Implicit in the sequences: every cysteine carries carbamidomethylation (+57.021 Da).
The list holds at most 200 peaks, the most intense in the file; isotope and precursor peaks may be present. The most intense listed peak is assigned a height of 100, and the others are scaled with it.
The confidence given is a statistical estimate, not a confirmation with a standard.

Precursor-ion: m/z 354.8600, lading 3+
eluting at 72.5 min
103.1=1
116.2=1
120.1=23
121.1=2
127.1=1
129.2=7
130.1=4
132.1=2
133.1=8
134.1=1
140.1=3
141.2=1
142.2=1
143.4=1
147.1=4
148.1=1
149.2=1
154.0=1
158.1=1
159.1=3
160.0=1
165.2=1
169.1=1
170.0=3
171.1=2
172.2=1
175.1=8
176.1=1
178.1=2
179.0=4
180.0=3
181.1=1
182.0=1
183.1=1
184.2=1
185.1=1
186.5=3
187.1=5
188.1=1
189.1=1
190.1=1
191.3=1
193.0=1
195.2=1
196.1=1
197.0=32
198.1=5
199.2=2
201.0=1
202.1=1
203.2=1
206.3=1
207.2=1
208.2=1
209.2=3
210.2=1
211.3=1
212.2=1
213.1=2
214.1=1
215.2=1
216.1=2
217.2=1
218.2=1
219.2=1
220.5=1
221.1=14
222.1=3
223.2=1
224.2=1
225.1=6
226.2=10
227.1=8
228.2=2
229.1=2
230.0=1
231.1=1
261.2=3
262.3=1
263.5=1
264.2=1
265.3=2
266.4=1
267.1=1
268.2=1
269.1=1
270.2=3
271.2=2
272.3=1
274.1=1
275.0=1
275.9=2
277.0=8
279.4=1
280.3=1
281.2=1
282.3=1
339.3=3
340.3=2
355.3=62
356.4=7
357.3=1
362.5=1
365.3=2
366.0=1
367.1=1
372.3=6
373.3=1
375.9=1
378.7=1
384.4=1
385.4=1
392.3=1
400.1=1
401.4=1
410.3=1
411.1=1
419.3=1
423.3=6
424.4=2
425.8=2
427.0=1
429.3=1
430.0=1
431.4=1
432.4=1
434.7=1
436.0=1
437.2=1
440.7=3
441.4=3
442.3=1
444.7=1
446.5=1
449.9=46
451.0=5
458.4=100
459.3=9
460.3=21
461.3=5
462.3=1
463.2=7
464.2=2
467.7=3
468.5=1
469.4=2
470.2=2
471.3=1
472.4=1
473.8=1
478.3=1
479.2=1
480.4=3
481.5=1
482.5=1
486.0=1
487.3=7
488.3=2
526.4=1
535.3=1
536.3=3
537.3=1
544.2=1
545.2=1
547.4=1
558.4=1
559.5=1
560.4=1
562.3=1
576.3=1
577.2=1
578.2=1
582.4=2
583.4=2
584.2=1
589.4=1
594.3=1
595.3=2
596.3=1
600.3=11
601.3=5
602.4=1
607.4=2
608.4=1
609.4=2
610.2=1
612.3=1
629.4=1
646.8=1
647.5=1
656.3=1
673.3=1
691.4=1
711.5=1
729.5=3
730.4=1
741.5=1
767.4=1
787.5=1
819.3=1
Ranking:
1. FWELDKPK (prob. 99%)
Calculated monoisotopic mass: 1061.5546 Da
Precursor mass error: +3.4 ppm
Cleavages seen: 6 of 7
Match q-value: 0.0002
Neutral mass: 1061.558 Da
Ion assignments:
147.1	y1
372.3	y3
487.3	y4
600.3	y5
729.5	y6
365.3	y6²⁺
458.4	y7²⁺
463.2	b3
226.2	y2-H2O
120.1	imm F
159.1	imm W
373.3	y3+i
464.2	b3+i
488.3	y4+i
601.3	y5+i
730.4	y6+i

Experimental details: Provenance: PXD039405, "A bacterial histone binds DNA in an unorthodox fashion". Sample conditions: organism: Bdellovibrio bacteriovorus; material: cells; extract: sucrose gradient top fraction (soluble cytosolic proteins); method: LTQ Orbitrap Velos, CID, 120 min stepped gradient. Protein digestion was performed with trypsin. Precursors were fragmented using CID. MS2 resolution: low (0.5 m/z tolerance).